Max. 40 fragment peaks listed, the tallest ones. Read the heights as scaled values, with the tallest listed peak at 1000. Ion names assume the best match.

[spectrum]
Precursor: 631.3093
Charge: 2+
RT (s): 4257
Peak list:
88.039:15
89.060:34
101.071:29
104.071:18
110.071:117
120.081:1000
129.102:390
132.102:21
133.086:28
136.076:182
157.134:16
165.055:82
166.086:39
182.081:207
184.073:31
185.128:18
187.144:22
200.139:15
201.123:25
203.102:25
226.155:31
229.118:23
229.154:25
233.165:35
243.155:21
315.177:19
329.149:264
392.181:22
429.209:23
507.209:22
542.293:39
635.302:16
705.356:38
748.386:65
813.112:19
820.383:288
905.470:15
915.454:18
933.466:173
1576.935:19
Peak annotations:
182.081,y1
329.149,y2
429.209,b4
542.293,b5
705.356,b6
820.383,b7
933.466,b8
915.454,b8-H2O
905.470,a8
200.139,int AK
201.123,int DL-CO
229.118,int DL
392.181,int DLY
507.209,int DLYD
88.039,imm. D
120.081,imm. F
136.076,imm. Y
Potential peptides:
1. NAKDLYDIFY - 0.99
Mods: none
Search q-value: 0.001
From protein: Zinc finger protein 318 (ZNF318, Q5VUA4)
Residues: 1564-1573
Protein's organism: Homo sapiens
Measured neutral mass: 1260.604 Da

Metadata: Organisms in this study: Homo sapiens and Human immunodeficiency virus 1. The sample: strain: CD4.221-C*12:02; material: B lymphoblastoid cells; treatment: HIV-1 NL4-3 PolV472A infection; genotype: virus Pol V472A mutant; time: 3 days post infection; extract: HLA class I peptides (W6/32 immunoprecipitation); fraction: even fraction pool. Take into account that no protease digestion was applied to these peptides. The mass spectrometer was Q Exactive HF.